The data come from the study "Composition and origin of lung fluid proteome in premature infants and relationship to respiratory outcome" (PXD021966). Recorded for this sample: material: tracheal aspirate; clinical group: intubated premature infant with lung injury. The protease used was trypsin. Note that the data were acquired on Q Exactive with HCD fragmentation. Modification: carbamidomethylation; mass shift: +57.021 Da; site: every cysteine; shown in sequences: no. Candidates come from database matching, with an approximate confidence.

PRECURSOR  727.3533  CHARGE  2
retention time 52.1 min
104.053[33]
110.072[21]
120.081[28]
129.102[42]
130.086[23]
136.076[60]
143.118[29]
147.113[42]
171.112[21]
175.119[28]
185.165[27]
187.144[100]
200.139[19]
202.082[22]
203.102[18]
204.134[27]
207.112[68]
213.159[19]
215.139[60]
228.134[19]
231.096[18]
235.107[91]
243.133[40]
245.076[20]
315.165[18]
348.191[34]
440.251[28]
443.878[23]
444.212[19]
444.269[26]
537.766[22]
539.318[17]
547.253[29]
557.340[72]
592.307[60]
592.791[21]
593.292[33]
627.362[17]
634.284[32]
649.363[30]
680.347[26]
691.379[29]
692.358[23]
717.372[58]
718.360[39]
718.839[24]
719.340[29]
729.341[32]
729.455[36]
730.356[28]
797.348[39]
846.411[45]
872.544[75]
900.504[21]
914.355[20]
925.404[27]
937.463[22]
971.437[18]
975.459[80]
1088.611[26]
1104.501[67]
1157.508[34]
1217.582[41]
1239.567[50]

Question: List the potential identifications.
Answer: TISNLQYSPDMGK - 99%

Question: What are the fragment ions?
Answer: [(104.053, "imm. M"), (129.102, "y1-H2O"), (130.086, "y1-NH3"), (136.076, "imm. Y"), (147.113, "y1"), (187.144, "a2"), (204.134, "y2"), (215.139, "b2"), (315.165, "ISN internal"), (547.253, "y5"), (634.284, "y6"), (718.839, "p-NH3²⁺"), (719.340, "p-NH3²⁺ 13C"), (797.348, "y7"), (925.404, "y8"), (1239.567, "y11")]